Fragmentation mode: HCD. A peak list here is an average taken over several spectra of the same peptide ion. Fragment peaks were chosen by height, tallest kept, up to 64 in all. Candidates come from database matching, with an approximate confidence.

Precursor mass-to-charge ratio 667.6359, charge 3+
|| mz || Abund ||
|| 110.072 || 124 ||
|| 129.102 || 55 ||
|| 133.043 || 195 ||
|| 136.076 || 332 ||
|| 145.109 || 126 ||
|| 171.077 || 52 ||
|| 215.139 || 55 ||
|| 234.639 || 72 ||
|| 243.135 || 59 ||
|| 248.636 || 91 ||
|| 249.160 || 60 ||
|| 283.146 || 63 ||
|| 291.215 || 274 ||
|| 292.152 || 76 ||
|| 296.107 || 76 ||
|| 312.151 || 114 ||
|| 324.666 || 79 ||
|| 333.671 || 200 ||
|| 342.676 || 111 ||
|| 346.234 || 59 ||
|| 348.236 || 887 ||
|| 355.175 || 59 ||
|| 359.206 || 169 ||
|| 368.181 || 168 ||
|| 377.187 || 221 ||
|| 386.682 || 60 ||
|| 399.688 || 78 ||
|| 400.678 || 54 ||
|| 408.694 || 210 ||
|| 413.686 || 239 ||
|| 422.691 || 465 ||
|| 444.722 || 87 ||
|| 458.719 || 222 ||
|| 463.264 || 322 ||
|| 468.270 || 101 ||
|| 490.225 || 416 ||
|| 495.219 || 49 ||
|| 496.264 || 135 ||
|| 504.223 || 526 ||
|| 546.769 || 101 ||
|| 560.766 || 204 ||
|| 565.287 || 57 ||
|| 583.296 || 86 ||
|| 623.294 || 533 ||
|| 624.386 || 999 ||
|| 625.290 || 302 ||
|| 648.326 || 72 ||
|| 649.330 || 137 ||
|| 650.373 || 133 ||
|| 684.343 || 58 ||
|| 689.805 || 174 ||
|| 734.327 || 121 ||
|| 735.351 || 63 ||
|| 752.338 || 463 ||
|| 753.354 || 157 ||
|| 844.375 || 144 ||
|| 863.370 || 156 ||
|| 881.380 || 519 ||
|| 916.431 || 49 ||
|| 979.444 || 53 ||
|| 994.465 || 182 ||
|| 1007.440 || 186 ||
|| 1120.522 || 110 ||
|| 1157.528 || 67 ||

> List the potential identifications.
[+144.1021]-VDHSTC[+57.0215]YLEEC[+57.0215]DGK[+144.1021]
ID confidence: very high, 99%

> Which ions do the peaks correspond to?
291.215  y1 +K[+144.1021]
348.236  y2 +G
463.264  y3 +D
623.294  y4 +C[+57.0215]
312.151  y4^2+
752.338  y5 +E
881.380  y6 +E
994.465  y7 +L
1157.528  y8 +Y
359.206  b2 +[+144.1021]-VD
496.264  b3 +H
248.636  b3^2+
583.296  b4 +S
292.152  b4^2+
684.343  b5 +T
342.676  b5^2+
844.375  b6 +C[+57.0215]
422.691  b6^2+
1007.440  b7 +Y
504.223  b7^2+
1120.522  b8 +L
560.766  b8^2+
625.290  b9^2+ +E
689.805  b10^2+ +E
734.327  y5-H2O
863.370  y6-H2O
565.287  b4-H2O
283.146  b4-H2O^2+
333.671  b5-H2O^2+
413.686  b6-H2O^2+
495.219  b7-H2O^2+
468.270  a3
979.444  a7
215.139  internal LE-CO
243.135  internal LE
110.072  H immonium
133.043  C(cam) immonium
136.076  Y immonium
145.109  cleaved tag
753.354  y5 13C

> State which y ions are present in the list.
y1, y2, y3, y4, y5, y6, y7 and y8.

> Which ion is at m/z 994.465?
The peak at m/z 994.465 belongs to y7, i.e. the last 7 residues (LEECDGK), charge 1+.